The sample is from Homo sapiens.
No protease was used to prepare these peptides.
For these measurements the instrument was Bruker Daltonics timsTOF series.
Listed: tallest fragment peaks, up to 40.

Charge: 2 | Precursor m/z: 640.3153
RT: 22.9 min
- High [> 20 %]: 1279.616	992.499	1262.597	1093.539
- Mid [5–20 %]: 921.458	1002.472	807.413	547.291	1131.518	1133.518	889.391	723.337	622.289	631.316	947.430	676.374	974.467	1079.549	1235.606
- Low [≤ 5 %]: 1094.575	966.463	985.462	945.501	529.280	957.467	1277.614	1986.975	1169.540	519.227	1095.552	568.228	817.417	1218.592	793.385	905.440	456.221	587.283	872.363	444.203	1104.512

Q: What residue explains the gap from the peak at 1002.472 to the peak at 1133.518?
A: Here the gap is 131.046, a match for methionine (M) with its residue mass of 131.040.

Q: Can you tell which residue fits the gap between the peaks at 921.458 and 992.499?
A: Peak-to-peak difference 71.041; matches alanine (A), residue mass 71.037.

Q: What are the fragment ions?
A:
631.32 → precursor-H2O^2+
676.37 → y5
807.41 → y6
872.36 → b7-NH3
889.39 → b7
921.46 → y7
974.47 → a8
992.50 → y8
1002.47 → b8
1093.54 → y9
1133.52 → b9
1279.62 → precursor

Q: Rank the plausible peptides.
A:
* WTANMERIMK (very strong, 99%)

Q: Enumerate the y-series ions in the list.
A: y5, y6, y7, y8 and y9.

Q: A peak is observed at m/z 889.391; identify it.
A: Peak at m/z 889.391, assigned b7: the first 7 residues (WTANMER), charge 1+.

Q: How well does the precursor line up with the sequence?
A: Compared with the calculated m/z (640.3179), the error amounts to -4.1 ppm.